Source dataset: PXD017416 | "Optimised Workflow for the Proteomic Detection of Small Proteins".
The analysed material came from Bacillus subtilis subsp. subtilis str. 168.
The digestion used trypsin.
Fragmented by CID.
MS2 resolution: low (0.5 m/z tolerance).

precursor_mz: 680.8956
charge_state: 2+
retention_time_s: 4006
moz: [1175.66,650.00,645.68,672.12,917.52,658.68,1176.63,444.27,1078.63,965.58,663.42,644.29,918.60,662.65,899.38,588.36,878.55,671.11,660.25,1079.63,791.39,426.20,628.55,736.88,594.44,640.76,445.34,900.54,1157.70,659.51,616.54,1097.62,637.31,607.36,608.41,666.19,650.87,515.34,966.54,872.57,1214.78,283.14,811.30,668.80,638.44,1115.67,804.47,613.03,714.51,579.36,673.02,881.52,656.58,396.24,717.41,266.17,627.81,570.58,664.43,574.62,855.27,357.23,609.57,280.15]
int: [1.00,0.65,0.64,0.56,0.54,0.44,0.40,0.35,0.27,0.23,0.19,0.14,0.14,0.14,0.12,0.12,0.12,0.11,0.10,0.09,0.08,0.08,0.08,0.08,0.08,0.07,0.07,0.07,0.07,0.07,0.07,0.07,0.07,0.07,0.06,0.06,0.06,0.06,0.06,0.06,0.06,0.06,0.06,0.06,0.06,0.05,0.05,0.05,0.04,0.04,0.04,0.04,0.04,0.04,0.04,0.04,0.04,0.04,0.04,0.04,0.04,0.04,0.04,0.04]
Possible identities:
#1 (+57.02)-KPISSFSIPTVK | likely
#2 K(+57.02)PISSFSIPTVK | unlikely
Same sequence; the site is what is uncertain.
Taxon: Bacillus subtilis; Precursor neutral mass: 1359.777 Da
Explained peaks under the best match:
* 266.17 = b(2)-NH3
* 283.14 = b(2)
* 396.24 = b(3)
* 426.20 = y(4)-H2O
* 444.27 = y(4)
* 445.34 = y(4) M+1
* 588.36 = y(11)²⁺
* 644.29 = y(6)
* 672.12 = precursor-H2O²⁺
* 717.41 = b(6)
* 791.39 = y(7)
* 804.47 = b(7)
* 878.55 = y(8)
* 899.38 = b(8)-H2O
* 917.52 = b(8)
* 918.60 = b(8) M+1
* 965.58 = y(9)
* 966.54 = y(9) M+1
* 1078.63 = y(10)
* 1079.63 = y(10) M+1
* 1097.62 = b(10)-H2O
* 1115.67 = b(10)
* 1157.70 = y(11)-H2O
* 1175.66 = y(11)
* 1176.63 = y(11) M+1
* 1214.78 = b(11)